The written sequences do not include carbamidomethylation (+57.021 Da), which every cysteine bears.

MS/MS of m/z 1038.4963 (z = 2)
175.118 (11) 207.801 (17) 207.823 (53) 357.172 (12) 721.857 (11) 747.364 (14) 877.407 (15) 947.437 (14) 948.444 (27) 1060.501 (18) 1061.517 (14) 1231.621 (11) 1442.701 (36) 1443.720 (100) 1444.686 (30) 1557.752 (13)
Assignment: GELGYNPDGLLAEGETLGDR (confidence 0.90)
Mods: none; Molecular formula: C88H138N24O34; Intensity explained: 24%; From protein: LmbE family protein (RAM_03225, A0A9R0NR70); Residues: 40-59; Protein's organism: Amycolatopsis mediterranei; Neutral mass: 2074.978 Da; Residues the ladder does not order: G1-G4, Y5-N6, P7-L11, A12-E13, G14-D19
Identified fragments:
175.118 (11)(y1) 207.801 (17)(n/a) 207.823 (53)(n/a) 357.172 (12)(b4) 721.857 (11)(y14++) 747.364 (14)(y7) 877.407 (15)(n/a) 947.437 (14)(y9) 948.444 (27)(n/a) 1060.501 (18)(n/a) 1061.517 (14)(n/a) 1231.621 (11)(n/a) 1442.701 (36)(y14) 1443.720 (100)(n/a) 1444.686 (30)(n/a) 1557.752 (13)(n/a)

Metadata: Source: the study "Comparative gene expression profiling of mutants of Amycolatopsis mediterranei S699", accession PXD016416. The sample material stems from Amycolatopsis mediterranei S699. Sample conditions: material: cells. Protease used: trypsin. The mass spectrometer was Q Exactive.